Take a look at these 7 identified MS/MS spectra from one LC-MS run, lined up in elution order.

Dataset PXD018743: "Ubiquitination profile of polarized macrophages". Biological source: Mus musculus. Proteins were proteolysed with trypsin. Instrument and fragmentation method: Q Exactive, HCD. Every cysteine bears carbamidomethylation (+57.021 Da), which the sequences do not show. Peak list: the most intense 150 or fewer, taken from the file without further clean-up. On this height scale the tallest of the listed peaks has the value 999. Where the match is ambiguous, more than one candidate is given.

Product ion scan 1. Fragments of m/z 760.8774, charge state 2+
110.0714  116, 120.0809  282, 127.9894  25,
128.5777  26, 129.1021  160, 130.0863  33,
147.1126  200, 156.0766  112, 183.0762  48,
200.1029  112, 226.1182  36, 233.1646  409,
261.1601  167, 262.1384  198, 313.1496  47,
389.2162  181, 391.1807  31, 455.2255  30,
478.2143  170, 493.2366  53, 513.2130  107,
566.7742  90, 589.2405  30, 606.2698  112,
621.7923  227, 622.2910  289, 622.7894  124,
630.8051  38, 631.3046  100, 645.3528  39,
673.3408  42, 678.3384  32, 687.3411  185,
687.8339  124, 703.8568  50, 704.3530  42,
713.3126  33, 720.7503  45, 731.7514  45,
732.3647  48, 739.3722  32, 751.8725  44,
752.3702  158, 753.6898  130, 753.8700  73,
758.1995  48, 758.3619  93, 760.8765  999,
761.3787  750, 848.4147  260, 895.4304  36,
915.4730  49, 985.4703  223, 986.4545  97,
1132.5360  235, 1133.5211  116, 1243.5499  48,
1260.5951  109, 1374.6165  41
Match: FLQFHK[GG]QSEDK
Conf.: high, 99%
Competing matches: none
Explained intensity: 80%
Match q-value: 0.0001
Protein: Antiviral innate immune response effector IFIT1 (Ifit1, Q64282)
Residues whose order the peaks leave open: none
Peak annotations: precursor 2+ 760.8765; precursor 2+ isotope 761.3787; a2 233.1646; y9-NH3 2+ 622.2910; Imm-F 120.0809; y6 848.4147; y8 1132.5360; b9-NH3 2+ 621.7923; y7 985.4703; y1 147.1126; y2 262.1384; y10 2+ 687.3411; b3 389.2162; y4 478.2143; b2 261.1601; y1-H2O 129.1021; precursor-NH3 2+ 752.3702; b10 2+ 687.8339; y9-NH3 2+ isotope 622.7894; Imm-H 110.0714; y5 606.2698; y9 1260.5951; y8 2+ 566.7742; y7 2+ 493.2366; b6 915.4730; y9-NH3 1243.5499; precursor-H2O 2+ 751.8725; b5 673.3408; b10 1374.6165; a5 645.3528; y9 2+ 630.8051; y1-NH3 130.0863; y10-H2O 2+ 678.3384; y3 391.1807; y5-NH3 589.2405

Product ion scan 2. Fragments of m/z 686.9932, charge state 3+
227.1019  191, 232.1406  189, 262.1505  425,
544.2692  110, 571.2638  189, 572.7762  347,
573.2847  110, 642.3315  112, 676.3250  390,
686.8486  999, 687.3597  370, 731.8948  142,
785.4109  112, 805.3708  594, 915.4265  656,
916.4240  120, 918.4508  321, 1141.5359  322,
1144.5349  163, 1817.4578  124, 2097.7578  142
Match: RK[GG]GEGGTDPELEGELDSR
Conf.: fairly high, 90%
Competing matches: none
Explained intensity: 55%
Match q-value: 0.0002
Protein: Anaphase-promoting complex subunit 2 (Anapc2, Q8BZQ7)
Residues whose order the peaks leave open: R1-G5, G6-D8, P9-E10, G13-D16, S17-R18
Peak annotations: b8 915.4265; y7 805.3708; y2 262.1505; y6 676.3250; y10 2+ 572.7762; y8 918.4508; internal PE 227.1019; b10 2+ 571.2638; b8 isotope 916.4240; b5 642.3315

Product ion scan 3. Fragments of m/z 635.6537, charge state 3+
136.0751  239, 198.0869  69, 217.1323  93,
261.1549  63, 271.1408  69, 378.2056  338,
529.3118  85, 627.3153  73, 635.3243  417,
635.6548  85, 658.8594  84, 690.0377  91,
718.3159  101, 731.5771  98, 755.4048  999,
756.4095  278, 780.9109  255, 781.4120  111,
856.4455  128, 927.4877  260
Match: QSEPFFK[GG]ATPEERPK
Conf.: fairly high, 90%
Competing matches: none
Explained intensity: 69%
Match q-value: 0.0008
Residues whose order the peaks leave open: Q1-E3, P4-K7, P10-E11, E12-K15
Peak annotations: y6 755.4048; y6 2+ 378.2056; y6 isotope 756.4095; y8 927.4877; y12 2+ 780.9109; y7 856.4455; y12 2+ isotope 781.4120; b6-H2O 718.3159; y4 529.3118; precursor 3+ 635.6548; b2-H2O 198.0869

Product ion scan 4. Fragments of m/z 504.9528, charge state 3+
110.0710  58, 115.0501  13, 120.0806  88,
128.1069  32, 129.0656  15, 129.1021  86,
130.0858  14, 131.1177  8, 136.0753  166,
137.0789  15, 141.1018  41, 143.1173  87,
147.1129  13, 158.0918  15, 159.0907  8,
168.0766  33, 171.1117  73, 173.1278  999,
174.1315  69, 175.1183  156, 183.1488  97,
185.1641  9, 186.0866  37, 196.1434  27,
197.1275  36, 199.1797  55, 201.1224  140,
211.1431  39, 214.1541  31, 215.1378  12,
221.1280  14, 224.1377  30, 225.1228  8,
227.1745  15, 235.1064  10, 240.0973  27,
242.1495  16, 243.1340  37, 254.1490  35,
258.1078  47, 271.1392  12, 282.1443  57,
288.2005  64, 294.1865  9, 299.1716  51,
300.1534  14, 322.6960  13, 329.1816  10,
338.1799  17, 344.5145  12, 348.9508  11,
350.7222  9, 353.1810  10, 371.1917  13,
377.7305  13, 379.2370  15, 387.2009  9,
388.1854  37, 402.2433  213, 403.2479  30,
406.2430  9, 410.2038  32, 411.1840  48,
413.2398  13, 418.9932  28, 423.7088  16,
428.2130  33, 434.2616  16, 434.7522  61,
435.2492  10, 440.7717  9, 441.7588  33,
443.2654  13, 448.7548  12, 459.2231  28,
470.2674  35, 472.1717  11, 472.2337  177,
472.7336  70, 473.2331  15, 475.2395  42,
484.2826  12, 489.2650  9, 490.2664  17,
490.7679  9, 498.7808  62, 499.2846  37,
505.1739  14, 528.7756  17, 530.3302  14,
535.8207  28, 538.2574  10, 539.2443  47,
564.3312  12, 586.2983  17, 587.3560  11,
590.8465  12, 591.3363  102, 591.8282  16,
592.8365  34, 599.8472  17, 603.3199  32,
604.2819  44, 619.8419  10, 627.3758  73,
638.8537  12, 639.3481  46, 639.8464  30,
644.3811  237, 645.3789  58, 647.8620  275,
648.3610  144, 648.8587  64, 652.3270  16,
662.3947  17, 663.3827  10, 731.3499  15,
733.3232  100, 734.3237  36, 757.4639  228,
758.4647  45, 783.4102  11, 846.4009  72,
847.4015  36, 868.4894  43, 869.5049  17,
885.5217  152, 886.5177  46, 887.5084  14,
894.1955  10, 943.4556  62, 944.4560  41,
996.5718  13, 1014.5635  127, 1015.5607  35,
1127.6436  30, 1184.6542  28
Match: SLQGLEQLK[GG]NLR
Conf.: high, 99%
Competing matches: none
Explained intensity: 60%
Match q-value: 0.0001
Protein: Serine/threonine-protein kinase 11-interacting protein (Stk11ip, Q3TAA7)
Residues whose order the peaks leave open: S1-L2
Peak annotations: a2 173.1278; y10-H2O 2+ 647.8620; y4 644.3811; y5 757.4639; y3 402.2433; y1 175.1183; y6 885.5217; y10-H2O 2+ isotope 648.3610; b2 201.1224; y7 1014.5635; internal GL-CO 143.1173; internal GL 171.1117; a2 isotope 174.1315; y2 288.2005; y10-H2O 2+ 2nd isotope 648.8587; y7-H2O 2+ 498.7808; y6-NH3 2+ 434.7522; y4 isotope 645.3789; internal GLE-H2O 282.1443; internal LQG 299.1716; internal EQ 258.1078; y6 isotope 886.5177; y5 isotope 758.4647; y6-NH3 868.4894; internal QG 186.0866; y7-H2O 2+ isotope 499.2846; internal LE 243.1340; y7 isotope 1015.5607; internal LK[GG]N 470.2674; y9 2+ 592.8365; internal QGLE 428.2130; internal LQ-CO 214.1541; y3 isotope 403.2479; y8 1127.6436; y9 1184.6542; internal EQ-H2O 240.0973; internal LQ 242.1495; y1-NH3 158.0918; y5 2+ 379.2370; internal GLE 300.1534; internal LEQ 371.1917; y4 2+ 322.6960; y6 2+ 443.2654; internal QLK[GG] 484.2826; y8 2+ 564.3312; internal LE-CO 215.1378; internal LEQ-H2O 353.1810; b3 329.1816; internal LE-H2O 225.1228

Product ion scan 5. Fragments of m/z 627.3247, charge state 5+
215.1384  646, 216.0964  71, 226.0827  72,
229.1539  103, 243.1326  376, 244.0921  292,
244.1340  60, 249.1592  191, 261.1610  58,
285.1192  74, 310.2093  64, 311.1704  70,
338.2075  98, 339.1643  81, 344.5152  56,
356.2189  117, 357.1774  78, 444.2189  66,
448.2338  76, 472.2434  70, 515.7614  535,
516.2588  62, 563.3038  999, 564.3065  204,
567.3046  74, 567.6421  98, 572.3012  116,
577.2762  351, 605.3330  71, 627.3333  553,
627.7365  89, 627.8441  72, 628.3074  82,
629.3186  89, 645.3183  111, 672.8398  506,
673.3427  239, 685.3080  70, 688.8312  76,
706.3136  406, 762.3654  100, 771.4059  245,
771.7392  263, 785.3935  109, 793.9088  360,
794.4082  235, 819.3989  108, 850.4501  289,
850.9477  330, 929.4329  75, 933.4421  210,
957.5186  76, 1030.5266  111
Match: ELLYGGTSPTAETILK[GG]SNISSGHVPHGPR
Conf.: fairly high, 90%
Competing matches: none
Explained intensity: 65%
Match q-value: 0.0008
Protein: Double-stranded RNA-binding protein Staufen homolog 1 (Stau1, Q9Z108)
Residues whose order the peaks leave open: E1-L2, Y4-S8, P9-E12, T13-I14, S21-V24, P25-R29
Peak annotations: y5 563.3038; a2 215.1384; y10 2+ 515.7614; y13 2+ 672.8398; b2 243.1326; y14 2+ 793.9088; y15 2+ isotope 850.9477; y15 2+ 850.4501; y21 3+ isotope 771.7392; y21 3+ 771.4059; y13 2+ isotope 673.3427; y14 2+ isotope 794.4082; y5 isotope 564.3065; b3 356.2189; y11 2+ 572.3012; y10 1030.5266; y14-NH3 2+ 785.3935; b3-H2O 338.2075; y15 3+ isotope 567.6421; y12 2+ 629.3186; internal SPTA 357.1774; y17 2+ 957.5186; y15 3+ 567.3046; internal GGT 216.0964; y9 2+ 472.2434; internal K[GG]SN 444.2189; y10 2+ isotope 516.2588; b2 isotope 244.1340

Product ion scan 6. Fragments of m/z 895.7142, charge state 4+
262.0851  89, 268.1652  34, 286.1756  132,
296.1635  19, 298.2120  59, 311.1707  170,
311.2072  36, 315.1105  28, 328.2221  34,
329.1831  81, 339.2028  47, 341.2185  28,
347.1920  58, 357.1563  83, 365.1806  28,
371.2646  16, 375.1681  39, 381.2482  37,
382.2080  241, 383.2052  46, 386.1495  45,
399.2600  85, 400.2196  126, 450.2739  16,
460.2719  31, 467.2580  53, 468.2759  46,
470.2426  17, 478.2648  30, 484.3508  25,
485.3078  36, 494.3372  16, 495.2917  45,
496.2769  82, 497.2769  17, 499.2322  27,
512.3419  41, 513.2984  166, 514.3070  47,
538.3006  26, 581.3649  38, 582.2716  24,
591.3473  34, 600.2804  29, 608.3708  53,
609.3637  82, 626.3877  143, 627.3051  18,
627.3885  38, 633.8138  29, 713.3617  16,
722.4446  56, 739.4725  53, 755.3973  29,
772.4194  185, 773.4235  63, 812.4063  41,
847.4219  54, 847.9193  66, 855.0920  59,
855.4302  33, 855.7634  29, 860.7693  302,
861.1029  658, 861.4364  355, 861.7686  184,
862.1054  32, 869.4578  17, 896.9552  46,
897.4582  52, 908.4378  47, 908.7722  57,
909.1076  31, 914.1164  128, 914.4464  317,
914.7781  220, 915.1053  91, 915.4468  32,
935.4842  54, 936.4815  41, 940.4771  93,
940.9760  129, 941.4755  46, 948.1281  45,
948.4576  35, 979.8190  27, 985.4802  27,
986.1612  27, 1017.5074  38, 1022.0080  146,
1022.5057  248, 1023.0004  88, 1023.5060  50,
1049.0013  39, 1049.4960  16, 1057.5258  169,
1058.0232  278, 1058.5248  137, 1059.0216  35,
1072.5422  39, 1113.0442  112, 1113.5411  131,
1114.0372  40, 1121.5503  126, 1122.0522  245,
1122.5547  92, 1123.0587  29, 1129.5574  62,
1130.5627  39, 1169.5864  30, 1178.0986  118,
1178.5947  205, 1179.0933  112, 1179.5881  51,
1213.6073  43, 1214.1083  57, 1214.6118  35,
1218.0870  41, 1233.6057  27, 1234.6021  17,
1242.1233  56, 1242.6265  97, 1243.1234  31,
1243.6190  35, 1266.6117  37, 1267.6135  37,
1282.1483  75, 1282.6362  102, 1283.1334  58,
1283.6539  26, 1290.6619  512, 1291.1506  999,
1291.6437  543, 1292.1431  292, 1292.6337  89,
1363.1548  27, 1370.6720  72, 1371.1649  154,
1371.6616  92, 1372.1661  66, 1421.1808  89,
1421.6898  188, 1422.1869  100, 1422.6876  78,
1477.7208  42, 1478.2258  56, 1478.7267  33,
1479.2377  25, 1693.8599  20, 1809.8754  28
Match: NLTALLLTCPGALQAYSVANK[GG]HGHYPNTIAEK
Conf.: high, 99%
Competing matches: none
Explained intensity: 74%
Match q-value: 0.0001
Protein: Phosphoinositide 3-kinase adapter protein 1 (Pik3ap1, Q9EQ32)
Residues whose order the peaks leave open: N1-T3, S17-V18, A19-K21, P26-T28, A30-K32
Peak annotations: y23 3+ isotope 861.1029; y23 2+ 1290.6619; y23 3+ 2nd isotope 861.4364; y24 3+ isotope 914.4464; y23 3+ 860.7693; y18 2+ isotope 1058.0232; y17 2+ isotope 1022.5057; y19 2+ isotope 1122.0522; b4-H2O 382.2080; y24 3+ 2nd isotope 914.7781; y20 2+ isotope 1178.5947; y25 2+ isotope 1421.6898; y7 772.4194; y23 3+ 3rd isotope 861.7686; b3-H2O 311.1707; y18 2+ 1057.5258; b5 513.2984; y24 2+ isotope 1371.1649; y17 2+ 1022.0080; b6 626.3877; y18 2+ 2nd isotope 1058.5248; internal LTA 286.1756; y19-NH3 2+ isotope 1113.5411; y16 2+ isotope 940.9760; y24 3+ 914.1164; b4 400.2196; y19 2+ 1121.5503; y20 2+ 1178.0986; y19-NH3 2+ 1113.0442; y20 2+ 2nd isotope 1179.0933; y25 2+ 2nd isotope 1422.1869; y22 2+ isotope 1242.6265; y16 2+ 940.4771; y19 2+ 2nd isotope 1122.5547; y24 2+ 2nd isotope 1371.6616; y24 3+ 3rd isotope 915.1053; internal TC 262.0851; y25 2+ 1421.1808; y17 2+ 2nd isotope 1023.0004; internal LTAL 399.2600; internal LTC-H2O 357.1563; b5-NH3 496.2769; b6-NH3 609.3637; b3 329.1831; y25 2+ 3rd isotope 1422.6876; y23-NH3 2+ 1282.1483; y24 2+ 1370.6720; y14 2+ isotope 847.9193; y24 2+ 3rd isotope 1372.1661; y7 isotope 773.4235; y10 1129.5574; internal ALL 298.2120; y3 347.1920; y21 2+ isotope 1214.1083; y22 2+ 1242.1233; b7-NH3 722.4446; y26 2+ isotope 1478.2258; y8 935.4842; y14 2+ 847.4219; b6-H2O 608.3708; b7 739.4725; internal PGALQ 467.2580; y20 2+ 3rd isotope 1179.5881; y17 2+ 3rd isotope 1023.5060; internal PGAL 339.2028; y16 2+ 2nd isotope 941.4755; b5-H2O 495.2917; internal CPGA 386.1495; y21 2+ 1213.6073; y26 2+ 1477.7208; y8 isotope 936.4815; y19-NH3 2+ 2nd isotope 1114.0372; internal LTC 375.1681; y18-NH3 2+ 1049.0013; y10 isotope 1130.5627; y9 1072.5422; b6 isotope 627.3885; y11 1266.6117; y11 isotope 1267.6135; a5 485.3078; y18 2+ 3rd isotope 1059.0216; y21 2+ 2nd isotope 1214.6118; y22 2+ 3rd isotope 1243.6190; internal LLT 328.2221; internal LTA-H2O 268.1652; y26 2+ 2nd isotope 1478.7267; y22 2+ 2nd isotope 1243.1234; y4 460.2719; y20-NH3 2+ 1169.5864; y11 2+ 633.8138; y7-NH3 755.3973; y19 2+ 3rd isotope 1123.0587; internal CPG 315.1105; y22-NH3 2+ 1233.6057; y26 3+ 985.4802; internal PGALQA 538.3006; y26 2+ 3rd isotope 1479.2377; y14 1693.8599; b5-NH3 isotope 497.2769; y18-NH3 2+ isotope 1049.4960

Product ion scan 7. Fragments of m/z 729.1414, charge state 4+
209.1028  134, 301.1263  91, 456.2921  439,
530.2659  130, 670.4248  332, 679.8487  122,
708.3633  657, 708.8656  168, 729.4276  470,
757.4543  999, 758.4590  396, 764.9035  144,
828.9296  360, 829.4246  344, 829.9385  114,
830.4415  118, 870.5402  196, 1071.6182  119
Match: AHNGSLQHLTWLGLQWNSLSTLPAIR
Conf.: fairly high, 90%
Competing matches: none
Explained intensity: 87%
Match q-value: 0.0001
Protein: E3 SUMO-protein ligase RanBP2 (Ranbp2, Q9ERU9)
Residues whose order the peaks leave open: A1-H2, N3-T10, W11-L12, N17-S18, T21-L22, P23-R26
Peak annotations: y7 757.4543; b13 2+ 708.3633; y4 456.2921; y7 isotope 758.4590; b15 2+ 828.9296; b15 2+ isotope 829.4246; y6 670.4248; y8 870.5402; b13 2+ isotope 708.8656; b14 2+ 764.9035; b2 209.1028; b10 2+ 530.2659; b12 2+ 679.8487; y10 1071.6182; internal WN 301.1263